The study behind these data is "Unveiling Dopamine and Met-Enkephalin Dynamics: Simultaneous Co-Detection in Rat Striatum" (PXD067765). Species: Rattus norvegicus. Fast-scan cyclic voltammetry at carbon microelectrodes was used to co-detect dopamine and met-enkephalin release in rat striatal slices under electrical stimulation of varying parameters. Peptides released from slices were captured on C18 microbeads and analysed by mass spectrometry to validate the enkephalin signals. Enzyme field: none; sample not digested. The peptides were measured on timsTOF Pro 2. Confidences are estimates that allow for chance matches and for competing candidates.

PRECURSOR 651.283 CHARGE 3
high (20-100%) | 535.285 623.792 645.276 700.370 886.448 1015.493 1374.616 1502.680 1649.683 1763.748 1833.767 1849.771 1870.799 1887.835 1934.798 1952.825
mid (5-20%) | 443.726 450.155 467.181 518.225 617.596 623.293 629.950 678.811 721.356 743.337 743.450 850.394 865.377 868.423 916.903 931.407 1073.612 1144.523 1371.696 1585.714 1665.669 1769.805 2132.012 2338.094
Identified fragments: 443.726 = y6^2, 450.155 = b4, 535.285 = internal YRSK, 617.596 = y14^3, 623.293 = y9^2, 629.950 = prec-CH4SO^3, 645.276 = prec-H2O^3, 678.811 = y10-H2O^2, 700.370 = y5, 743.337 = y11-NH3^2, 868.423 = y6-H2O, 886.448 = y6, 916.903 = y14-H2O^2, 1015.493 = y7, 1144.523 = y8, 1374.616 = y10, 1502.680 = y11, 1585.714 = y12-CH4SO, 1649.683 = y12, 1763.748 = y13, 1833.767 = y14-NH3
Candidate peptides:
1. TSNM[Oxidation]QETEEWYRSKF, 0.99
Mods: oxidation on M4 | Monoisotopic mass: 1950.8418 Da | Bonds covered: 10 of 14 | Protein match: Glial fibrillary acidic protein (Gfap, P47819) | Organism: Rattus norvegicus | Residues whose order the peaks leave open: Y11-F15